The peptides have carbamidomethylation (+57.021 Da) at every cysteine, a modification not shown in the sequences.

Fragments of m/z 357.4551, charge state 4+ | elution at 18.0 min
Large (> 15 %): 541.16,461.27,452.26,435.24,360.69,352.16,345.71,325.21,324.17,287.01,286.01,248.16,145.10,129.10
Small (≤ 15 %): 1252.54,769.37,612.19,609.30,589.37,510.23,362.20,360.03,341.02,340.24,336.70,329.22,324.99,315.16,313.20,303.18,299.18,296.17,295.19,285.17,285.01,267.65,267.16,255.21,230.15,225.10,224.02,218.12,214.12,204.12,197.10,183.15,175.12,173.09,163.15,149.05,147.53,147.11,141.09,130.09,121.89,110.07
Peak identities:
ion	m/z
y1	147.11
y2	248.16
y3	362.20
y4	461.27
y5	589.37
y5²⁺	295.19
y6²⁺	345.71
b4	452.26
y1-H2O	129.10
y1-NH3	130.09
y2-H2O	230.15
y3-NH3²⁺	173.09
y6-H2O²⁺	336.70
b4-NH3	435.24
b4-NH3²⁺	218.12
b5-H2O²⁺	267.16
b5-NH3²⁺	267.65
b6-NH3²⁺	303.18
b7-NH3²⁺	360.69
internal SH-CO	197.10
internal VN	214.12
internal SH	225.10
internal VNT	315.16
internal VSH	324.17
internal TKV	329.22
Imm-H	110.07
Matches:
1. KVSHVADTKVNTK - 99%
Molecular formula: C61H107N19O20 | Mass error: -1.9 ppm | Bond coverage: 7 of 12

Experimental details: In terms of species, the sample is from Homo sapiens. Digestion of the proteins employed trypsin. Fragmentation technique: HCD.